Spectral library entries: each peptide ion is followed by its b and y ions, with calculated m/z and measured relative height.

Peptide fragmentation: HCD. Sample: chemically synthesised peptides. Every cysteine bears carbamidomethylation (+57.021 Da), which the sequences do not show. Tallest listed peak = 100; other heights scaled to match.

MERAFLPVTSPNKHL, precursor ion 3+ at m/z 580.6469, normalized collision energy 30
132.102  17 y1
269.161  13 y2
304.679  8 y5²⁺
318.152  4 b5²⁺
348.195  8 y6²⁺
374.694  10 b6²⁺
397.256  4 y3
398.719  9 y7²⁺
417.191  2 b3
423.221  55 b7²⁺
472.755  4 b8²⁺
496.780  23 y9²⁺
523.279  5 b9²⁺
553.322  3 y10²⁺
608.352  33 y5
635.297  24 b5
695.383  19 y6
736.390  2 b13²⁺
748.381  100 b6
796.431  54 y7
804.919  3 b14²⁺
895.500  11 y8
944.502  15 b8
992.552  11 y9
1045.550  4 b9

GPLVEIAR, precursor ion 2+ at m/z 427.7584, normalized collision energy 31
155.081  71 b2
175.119  18 y1
246.156  6 y2
268.166  35 b3
359.240  18 y3
367.234  5 b4
399.248  12 y7²⁺
488.283  73 y4
587.351  100 y5
700.435  61 y6

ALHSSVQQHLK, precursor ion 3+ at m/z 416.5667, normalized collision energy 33
147.113  88 y1
185.128  22 b2
199.132  15 y3²⁺
260.197  83 y2
322.187  95 b3
376.724  19 y6²⁺
397.256  98 y3
409.219  35 b4
420.240  15 y7²⁺
463.756  23 y8²⁺
496.251  57 b5
525.314  58 y4
532.286  100 y9²⁺
595.320  24 b6
653.373  65 y5
723.378  13 b7
752.441  20 y6
839.473  23 y7
851.437  15 b8
926.505  39 y8

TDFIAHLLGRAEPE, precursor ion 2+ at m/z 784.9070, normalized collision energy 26
148.060  3 y1
217.082  7 b2
245.113  100 y2
364.150  42 b3
374.156  2 y3
445.193  1 y4
477.234  12 b4
511.275  22 y9²⁺
546.793  15 y10²⁺
548.271  10 b5
562.814  5 b10²⁺
598.333  5 b11²⁺
601.294  5 y5
603.336  8 y11²⁺
658.315  34 y6
662.854  82 b12²⁺
676.870  32 y12²⁺
685.330  19 b6
711.380  8 b13²⁺
734.383  3 y13²⁺
771.400  40 y7
798.414  21 b7
884.484  27 y8
911.499  11 b8
968.520  2 b9
1021.543  28 y9
1092.580  22 y10
1124.621  2 b10
1195.658  3 b11
1205.664  3 y11
1324.701  27 b12
1352.732  1 y12

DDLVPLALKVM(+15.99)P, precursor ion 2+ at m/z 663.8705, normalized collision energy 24
116.071  7 y1
231.061  2 b2
263.106  1 y2
344.145  75 b3
442.767  37 y8²⁺
443.214  29 b4
490.269  3 y4
492.302  4 y9²⁺
603.353  3 y5
674.391  4 y6
724.388  2 b7
787.475  1 y7
884.527  100 y8
983.596  2 y9
1064.635  2 b10
1211.670  3 b11

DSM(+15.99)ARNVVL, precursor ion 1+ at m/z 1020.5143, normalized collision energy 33
231.170  3 y2
350.102  15 b3
421.139  9 b4
577.240  22 b5
600.383  21 y5
671.420  47 y6
790.351  9 b7
818.455  3 y7
889.420  25 b8
905.487  100 y8

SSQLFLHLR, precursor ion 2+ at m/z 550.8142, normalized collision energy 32
175.071  13 b2
175.119  18 y1
269.677  2 y4²⁺
288.203  18 y2
303.130  26 b3
343.211  5 y5²⁺
399.753  6 y6²⁺
416.214  15 b4
425.262  42 y3
463.782  7 y7²⁺
507.298  11 y8²⁺
538.346  53 y4
563.282  4 b5
676.366  1 b6
685.414  100 y5
798.498  57 y6
813.425  2 b7
926.557  15 y7
1013.589  1 y8

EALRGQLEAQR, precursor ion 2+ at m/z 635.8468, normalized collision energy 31
175.119  70 y1
201.087  22 b2
303.178  9 y2
314.171  3 b3
374.215  72 y3
449.243  7 b8²⁺
470.272  26 b4
479.265  10 y8²⁺
484.762  2 b9²⁺
503.257  15 y4
527.294  15 b5
535.807  9 y9²⁺
571.325  100 y10²⁺
616.341  22 y5
655.352  13 b6
744.400  11 y6
768.436  23 b7
801.421  73 y7
897.479  73 b8
968.516  25 b9
1096.575  38 b10

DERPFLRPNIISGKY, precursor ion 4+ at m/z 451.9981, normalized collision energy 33
182.081  74 y1
201.093  1 b3²⁺
227.618  2 y4²⁺
245.077  2 b2
284.160  1 y5²⁺
305.500  1 b7³⁺
310.176  14 y2
337.851  1 b8³⁺
367.198  8 y3
375.865  1 b9³⁺
379.695  1 b6²⁺
401.178  6 b3
436.587  1 y11³⁺
454.230  53 y4
457.746  5 b7²⁺
520.972  2 y13³⁺
524.301  1 y9²⁺
563.294  100 b9²⁺
567.314  7 y5
580.843  2 y10²⁺
619.836  30 b10²⁺
654.377  1 y11²⁺
676.378  2 b11²⁺

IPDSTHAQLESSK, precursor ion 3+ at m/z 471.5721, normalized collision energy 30
147.113  10 y1
211.144  2 b2
234.145  5 y2
321.177  10 y3
425.706  2 b8²⁺
450.233  12 y8²⁺
500.757  2 y9²⁺
544.273  20 y10²⁺
563.304  9 y5
601.786  33 y11²⁺
650.312  100 y12²⁺
651.310  7 b6
691.362  7 y6
762.399  13 y7
850.405  2 b8
899.458  10 y8
1000.506  2 y9
1087.538  2 y10
1202.565  2 y11

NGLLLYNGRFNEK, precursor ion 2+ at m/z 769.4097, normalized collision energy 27
147.113  10 y1
172.072  23 b2
276.155  3 y2
285.156  100 b3
390.198  3 y3
398.240  49 b4
511.324  15 b5
537.267  6 y4
570.793  17 y9²⁺
627.336  30 y10²⁺
683.878  11 y11²⁺
712.388  16 y12²⁺
750.389  13 y6
864.432  39 y7
1001.553  6 b9
1027.496  94 y8
1140.580  76 y9
1148.621  2 b10
1253.664  46 y10
1262.664  3 b11
1391.707  8 b12